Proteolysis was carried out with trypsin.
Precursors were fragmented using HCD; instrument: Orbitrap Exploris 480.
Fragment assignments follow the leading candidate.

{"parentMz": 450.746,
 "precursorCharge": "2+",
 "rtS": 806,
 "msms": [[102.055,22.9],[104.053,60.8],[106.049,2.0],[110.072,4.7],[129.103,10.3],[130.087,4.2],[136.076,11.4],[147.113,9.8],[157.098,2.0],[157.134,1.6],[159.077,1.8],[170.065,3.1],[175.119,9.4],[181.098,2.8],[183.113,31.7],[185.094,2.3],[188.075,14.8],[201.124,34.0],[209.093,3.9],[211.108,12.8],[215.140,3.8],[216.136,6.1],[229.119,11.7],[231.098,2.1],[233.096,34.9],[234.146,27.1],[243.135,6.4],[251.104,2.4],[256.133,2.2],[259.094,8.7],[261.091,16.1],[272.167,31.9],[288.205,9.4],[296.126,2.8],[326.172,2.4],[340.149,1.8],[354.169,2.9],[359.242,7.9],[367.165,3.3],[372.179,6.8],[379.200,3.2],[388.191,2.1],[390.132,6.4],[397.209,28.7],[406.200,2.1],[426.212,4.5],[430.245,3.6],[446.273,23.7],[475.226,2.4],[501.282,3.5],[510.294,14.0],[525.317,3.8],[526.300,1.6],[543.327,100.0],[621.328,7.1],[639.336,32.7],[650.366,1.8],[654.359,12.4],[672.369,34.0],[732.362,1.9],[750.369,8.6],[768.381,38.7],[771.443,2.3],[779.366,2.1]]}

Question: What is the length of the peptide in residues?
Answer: A total of 8 residues.

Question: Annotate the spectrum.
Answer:
| m/z | ion |
|---|---|
| 543.327 | y5+ |
| 201.124 | a2+ |
| 672.369 | y6+ |
| 272.167 | y5++ |
| 446.273 | y4+ |
| 102.055 | a1+ |
| 211.108 | b2-H2O+ |
| 654.359 | y6-H2O+ |
| 229.119 | b2+ |
| 175.119 | y1+ |
| 288.205 | y2+ |
| 359.242 | y3+ |
| 525.317 | y5-H2O+ |
| 326.172 | VEP internal |
| 185.094 | PS internal |
| 771.443 | y7+ |
| 157.098 | PS-CO internal |
| 340.149 | b3-H2O+ |
| 159.077 | SA internal |
| 526.300 | y5-NH3+ |

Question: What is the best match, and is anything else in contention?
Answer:
1) EVEPSALR (0.99)
Probable co-eluting peptide: MEEIYSK, 2+, precursor 450.22. Ions: y1+ 147.113, y2+ 234.146, b2+ 261.091, b3+ 390.132, y3+ 397.209, y4+ 510.294, y5+ 639.336, y6+ 768.381